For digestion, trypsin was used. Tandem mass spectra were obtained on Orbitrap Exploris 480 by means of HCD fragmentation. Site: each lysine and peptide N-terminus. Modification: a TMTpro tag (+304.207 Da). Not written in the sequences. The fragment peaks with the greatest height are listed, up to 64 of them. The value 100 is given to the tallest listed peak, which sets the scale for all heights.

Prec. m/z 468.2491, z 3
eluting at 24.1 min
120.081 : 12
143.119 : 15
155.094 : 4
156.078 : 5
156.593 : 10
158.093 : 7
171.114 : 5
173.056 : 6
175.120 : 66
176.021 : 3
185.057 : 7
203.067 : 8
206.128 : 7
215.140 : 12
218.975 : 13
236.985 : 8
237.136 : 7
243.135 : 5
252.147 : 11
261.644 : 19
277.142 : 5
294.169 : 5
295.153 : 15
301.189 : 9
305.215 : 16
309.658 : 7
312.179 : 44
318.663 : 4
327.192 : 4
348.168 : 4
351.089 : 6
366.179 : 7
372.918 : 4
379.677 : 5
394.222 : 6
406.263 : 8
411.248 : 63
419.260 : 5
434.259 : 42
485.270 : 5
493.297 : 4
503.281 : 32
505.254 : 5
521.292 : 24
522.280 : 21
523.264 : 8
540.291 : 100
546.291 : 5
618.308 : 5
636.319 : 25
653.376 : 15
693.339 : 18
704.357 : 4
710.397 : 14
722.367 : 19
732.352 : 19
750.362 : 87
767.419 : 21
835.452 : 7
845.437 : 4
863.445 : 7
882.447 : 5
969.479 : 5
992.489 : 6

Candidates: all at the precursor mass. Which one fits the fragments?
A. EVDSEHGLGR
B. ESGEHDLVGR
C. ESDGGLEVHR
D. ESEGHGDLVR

Choose C, ESDGGLEVHR.

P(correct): 99%
Ions assigned: 143.119: int. GL-CO; 156.593: y2++; 158.093: y1-NH3; 171.114: int. GL; 173.056: int. DG; 175.120: y1; 185.057: int. SD-H2O; 203.067: int. SD; 206.128: y3++; 215.140: int. LE-CO; 237.136: int. VH; 243.135: int. LE; 261.644: y4-H2O++; 294.169: y2-H2O; 295.153: y2-NH3; 305.215: intact tag; 312.179: y2; 327.192: y5++; 348.168: int. EVH-H2O; 366.179: int. EVH; 394.222: y3-NH3; 406.263: a1; 411.248: y3; 434.259: b1; 493.297: a2; 503.281: b2-H2O; 521.292: b2; 522.280: y4-H2O; 523.264: y4-NH3; 540.291: y4; 618.308: b3-H2O; 636.319: b3; 653.376: y5; 693.339: b4; 710.397: y6; 722.367: a5; 732.352: b5-H2O; 750.362: b5; 767.419: y7; 835.452: a6; 845.437: b6-H2O; 863.445: b6; 882.447: y8; 969.479: y9; 992.489: b7